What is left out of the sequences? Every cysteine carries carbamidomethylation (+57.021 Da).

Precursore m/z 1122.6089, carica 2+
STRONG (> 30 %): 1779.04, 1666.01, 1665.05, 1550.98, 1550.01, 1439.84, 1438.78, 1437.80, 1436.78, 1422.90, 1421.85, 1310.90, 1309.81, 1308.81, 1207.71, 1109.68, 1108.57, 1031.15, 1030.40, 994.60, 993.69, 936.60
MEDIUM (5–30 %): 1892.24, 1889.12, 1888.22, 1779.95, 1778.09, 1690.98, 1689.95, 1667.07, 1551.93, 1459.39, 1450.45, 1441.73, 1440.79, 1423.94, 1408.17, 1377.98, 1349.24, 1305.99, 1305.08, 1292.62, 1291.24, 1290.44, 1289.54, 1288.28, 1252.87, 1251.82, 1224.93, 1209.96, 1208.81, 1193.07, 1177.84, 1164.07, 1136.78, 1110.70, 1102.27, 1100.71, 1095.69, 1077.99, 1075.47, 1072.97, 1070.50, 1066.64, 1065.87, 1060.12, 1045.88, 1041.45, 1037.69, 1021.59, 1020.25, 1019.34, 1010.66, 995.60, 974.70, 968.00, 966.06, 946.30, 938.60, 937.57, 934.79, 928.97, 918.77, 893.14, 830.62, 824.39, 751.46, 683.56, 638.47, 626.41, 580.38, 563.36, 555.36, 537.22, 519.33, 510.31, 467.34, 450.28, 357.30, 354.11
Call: ANPAILDKITVDYFGAPTPLK (prob. 99%)
Calculated mass: 2243.2202 Da | Mass error: -7.5 ppm | Explained intensity: 55% | Backbone bonds with an ion: 15 of 20 | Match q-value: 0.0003 | Order not fixed by the main ion series: A1-N2, P3-A4, P17-T18, P19-K21
Labelled peaks: 357.30 is y3, 626.41 is y6, 683.56 is y7, 830.62 is y8, 993.69 is y9, 1108.57 is y10, 1207.71 is y11, 1308.81 is y12, 1421.85 is y13, 1550.01 is y14, 1665.05 is y15, 1778.09 is y16, 946.30 is y17^2+, 1030.40 is y19^2+, 467.34 is b5, 580.38 is b6, 936.60 is b9, 1037.69 is b10, 519.33 is b10^2+, 1136.78 is b11, 1251.82 is b12, 1689.95 is b16, 1888.22 is b18, 450.28 is b5-NH3, 563.36 is b6-NH3, 937.57 is b9 13C, 994.60 is y9 13C, 1109.68 is y10 13C, 1208.81 is y11 13C, 1252.87 is b12 13C, 1309.81 is y12 13C, 1422.90 is y13 13C, 1550.98 is y14 13C, 1666.01 is y15 13C, 1690.98 is b16 13C, 1779.04 is y16 13C, 1889.12 is b18 13C

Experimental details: Organism: Chlamydomonas reinhardtii. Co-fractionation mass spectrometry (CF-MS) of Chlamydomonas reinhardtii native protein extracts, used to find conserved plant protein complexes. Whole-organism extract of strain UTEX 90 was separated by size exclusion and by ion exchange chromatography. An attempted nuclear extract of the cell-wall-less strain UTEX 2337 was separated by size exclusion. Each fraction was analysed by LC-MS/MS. Sample conditions: run type: fraction series; strain: UTEX 2337 (cell wall-less); material: whole cells; extract: nuclear extract (CelLytic PN kit); method: size exclusion fractionation (BioSep-SEC-s4000), Orbitrap Fusion; fraction: 34. Enzyme used for proteolysis: trypsin. Fragment tolerance: 0.5 m/z.